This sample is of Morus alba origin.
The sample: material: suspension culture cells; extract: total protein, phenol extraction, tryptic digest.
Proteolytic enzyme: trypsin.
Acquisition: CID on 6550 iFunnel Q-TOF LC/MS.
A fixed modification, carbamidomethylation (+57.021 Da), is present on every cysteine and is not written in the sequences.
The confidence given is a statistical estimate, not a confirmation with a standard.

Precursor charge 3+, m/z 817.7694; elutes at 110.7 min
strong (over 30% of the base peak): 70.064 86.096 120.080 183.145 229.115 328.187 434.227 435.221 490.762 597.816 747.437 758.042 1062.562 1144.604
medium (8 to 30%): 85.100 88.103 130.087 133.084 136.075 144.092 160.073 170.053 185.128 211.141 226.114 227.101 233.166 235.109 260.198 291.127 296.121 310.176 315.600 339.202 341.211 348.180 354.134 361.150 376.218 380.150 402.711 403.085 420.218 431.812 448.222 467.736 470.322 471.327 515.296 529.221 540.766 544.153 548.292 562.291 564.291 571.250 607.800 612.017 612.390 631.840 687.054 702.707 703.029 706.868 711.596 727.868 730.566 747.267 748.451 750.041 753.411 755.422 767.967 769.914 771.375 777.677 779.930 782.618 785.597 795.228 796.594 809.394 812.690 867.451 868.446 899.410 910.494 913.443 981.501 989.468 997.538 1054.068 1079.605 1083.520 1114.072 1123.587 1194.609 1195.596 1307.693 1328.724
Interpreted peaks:
mz,ion
260.198,y2 +LK
747.437,y6
910.494,y7 +Y
997.538,y8 +S
1144.604,y9 +F
1328.724,y11 +AL
1062.562,y18 2+
229.115,b2 +EV
328.187,b3 +V
753.411,b7
913.443,b8 +C
1123.587,b10 +PI
1194.609,b11 +A
1307.693,b12 +L
130.087,y1-NH3
490.762,y8-NH3 2+
564.291,y9-NH3 2+
1054.068,y18-NH3 2+
310.176,b3-H2O
339.202,internal PQL
70.064,Imm-P
86.096,Imm-L/I
120.080,Imm-F
136.075,Imm-Y
Putative peptide: EVVPQLSCPIALFSYYNPILK
Assignment confidence: secure
PTMs: only the fixed ones
Precursor error: -2.3 ppm
Intensity explained: 36%
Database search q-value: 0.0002
From protein: Indole-3-glycerol phosphate lyase (L484_012558, W9QCL1)
Position in protein: 161-181
Neutral mass: 2450.286 Da
Order taken from the database: E1-V2, P4-S7, P9-I10, Y16-I19, L20-K21